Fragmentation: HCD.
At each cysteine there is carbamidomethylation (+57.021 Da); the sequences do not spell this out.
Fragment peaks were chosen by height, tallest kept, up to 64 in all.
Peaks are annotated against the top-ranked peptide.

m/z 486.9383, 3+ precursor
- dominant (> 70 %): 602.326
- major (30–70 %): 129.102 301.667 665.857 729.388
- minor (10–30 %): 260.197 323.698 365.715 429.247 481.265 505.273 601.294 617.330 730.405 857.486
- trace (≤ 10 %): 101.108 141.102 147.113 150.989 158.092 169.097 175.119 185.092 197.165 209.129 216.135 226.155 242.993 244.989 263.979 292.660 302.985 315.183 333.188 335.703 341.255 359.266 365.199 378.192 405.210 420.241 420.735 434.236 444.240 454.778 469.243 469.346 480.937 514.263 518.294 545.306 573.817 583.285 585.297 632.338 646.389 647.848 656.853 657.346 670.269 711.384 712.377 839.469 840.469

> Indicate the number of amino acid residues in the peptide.
15 amino acid residues.

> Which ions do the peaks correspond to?
101.11 -> a_1+, 141.10 -> PA-CO internal, 158.09 -> y_1-NH3+, 169.10 -> PA internal, 175.12 -> y_1+, 185.09 -> PS internal, 209.13 -> b_2-NH3+, 216.14 -> SK internal, 226.16 -> b_2+, 292.66 -> y_6-H2O++, 301.67 -> y_6++, 333.19 -> y_3+, 365.20 -> b_8++, 365.72 -> y_7++, 420.24 -> b_9-H2O++, 420.74 -> b_9-NH3++, 429.25 -> b_9++, 434.24 -> y_4+, 444.24 -> y_14+++, 480.94 -> precursor-H2O+++, 481.27 -> precursor-NH3+++, 505.27 -> y_5+, 514.26 -> b_6+, 545.31 -> y_11++, 573.82 -> y_12++, 583.29 -> b_7-H2O+, 585.30 -> y_6-NH3+, 601.29 -> b_7+, 602.33 -> y_6+, 617.33 -> y_13++, 656.85 -> y_14-H2O++, 657.35 -> y_14-NH3++, 665.86 -> y_14++, 711.38 -> b_8-H2O+, 729.39 -> b_8+, 839.47 -> b_9-H2O+, 857.49 -> b_9+

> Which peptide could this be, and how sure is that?
1) KPSGGSSKKPATSAR - 0.99